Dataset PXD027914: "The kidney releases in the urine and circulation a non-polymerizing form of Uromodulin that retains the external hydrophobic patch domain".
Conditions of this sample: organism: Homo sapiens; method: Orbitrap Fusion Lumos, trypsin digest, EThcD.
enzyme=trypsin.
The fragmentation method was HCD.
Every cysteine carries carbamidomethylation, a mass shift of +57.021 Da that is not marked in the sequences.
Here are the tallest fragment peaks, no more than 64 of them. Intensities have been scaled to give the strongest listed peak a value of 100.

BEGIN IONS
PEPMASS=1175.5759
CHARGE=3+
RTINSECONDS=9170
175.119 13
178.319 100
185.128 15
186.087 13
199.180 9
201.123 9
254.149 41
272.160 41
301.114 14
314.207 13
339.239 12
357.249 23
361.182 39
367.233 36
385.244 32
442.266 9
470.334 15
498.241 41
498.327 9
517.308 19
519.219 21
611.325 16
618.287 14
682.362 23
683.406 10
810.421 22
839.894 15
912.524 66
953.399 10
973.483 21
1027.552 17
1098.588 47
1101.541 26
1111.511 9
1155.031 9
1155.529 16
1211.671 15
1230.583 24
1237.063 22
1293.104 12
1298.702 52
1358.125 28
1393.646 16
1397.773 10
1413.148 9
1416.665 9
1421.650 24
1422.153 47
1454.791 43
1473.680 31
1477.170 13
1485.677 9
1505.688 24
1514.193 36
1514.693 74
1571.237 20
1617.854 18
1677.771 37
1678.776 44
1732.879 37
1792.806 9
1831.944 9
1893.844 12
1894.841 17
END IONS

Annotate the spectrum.
1514.693 y27^2+ 13C; 1422.153 y25^2+ 13C; 1678.776 y14 13C; 254.149 b3-18; 498.241 y4; 272.160 b3; 361.182 y3; 1677.771 y14; 1514.193 y27^2+; 367.233 b4-18; 385.244 b4; 1473.680 y12; 1101.541 y9; 1230.583 y10; 1421.650 y25^2+; 1505.688 y27-17^2+; 682.362 y6; 357.249 a4; 810.421 y7; 973.483 y8; 1894.841 y16 13C; 1155.529 y20^2+ 13C; 611.325 y5; 185.128 b2; 470.334 a5; 175.119 y1; 1477.170 y26-17^2+; 314.207 SLL internal; 186.087 GQ internal; 1293.104 y22^2+; 1893.844 y16; 683.406 b7; 201.123 SL internal; 1413.148 y25-17^2+; 498.327 b5; 1111.511 y19^2+; 1485.677 y26^2+; 1792.806 y15; 1416.665 y11; 1155.031 y20^2+

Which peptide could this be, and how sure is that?
LASLLGQGAELYSTNLTDGFGWEQYQALHGER, high

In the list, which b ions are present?
b2, b3, b4, b5 and b7.

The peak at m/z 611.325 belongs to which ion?
m/z 611.325 is labelled y5, which refers to the last 5 residues (LHGER), charge 1+.